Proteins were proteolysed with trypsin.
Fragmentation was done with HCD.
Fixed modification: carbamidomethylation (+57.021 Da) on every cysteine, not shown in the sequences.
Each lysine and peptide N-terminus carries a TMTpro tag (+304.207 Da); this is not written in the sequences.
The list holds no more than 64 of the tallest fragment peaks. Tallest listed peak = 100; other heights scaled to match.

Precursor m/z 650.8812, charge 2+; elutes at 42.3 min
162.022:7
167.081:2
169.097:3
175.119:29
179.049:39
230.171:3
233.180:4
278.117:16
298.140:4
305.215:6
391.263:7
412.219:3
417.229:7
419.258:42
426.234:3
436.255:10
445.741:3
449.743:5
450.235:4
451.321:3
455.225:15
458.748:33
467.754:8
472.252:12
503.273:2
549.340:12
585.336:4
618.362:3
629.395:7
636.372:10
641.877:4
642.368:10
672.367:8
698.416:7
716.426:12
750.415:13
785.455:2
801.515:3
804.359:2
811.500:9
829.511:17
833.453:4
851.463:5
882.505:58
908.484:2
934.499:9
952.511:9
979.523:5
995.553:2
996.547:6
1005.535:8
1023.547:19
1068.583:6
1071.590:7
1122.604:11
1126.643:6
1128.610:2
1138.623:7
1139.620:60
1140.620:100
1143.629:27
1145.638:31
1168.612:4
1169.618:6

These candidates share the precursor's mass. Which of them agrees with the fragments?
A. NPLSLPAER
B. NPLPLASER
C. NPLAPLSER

It is A, NPLSLPAER.

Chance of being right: 99%
Fragment ions: 175.119: y1 +R | 472.252: y4 +PAE | 585.336: y5 +L | 672.367: y6 +S | 785.455: y7 +L | 882.505: y8 +P | 419.258: b1 +N | 629.395: b3 +PL | 716.426: b4 +S | 829.511: b5 +L | 1126.643: b8 +PAE | 455.225: y4-NH3 | 698.416: b4-H2O | 811.500: b5-H2O | 391.263: a1 | 801.515: a5 | 641.877: prec-H2O++ | 642.368: prec-NH3++ | 298.140: int PAE | 305.215: tag ion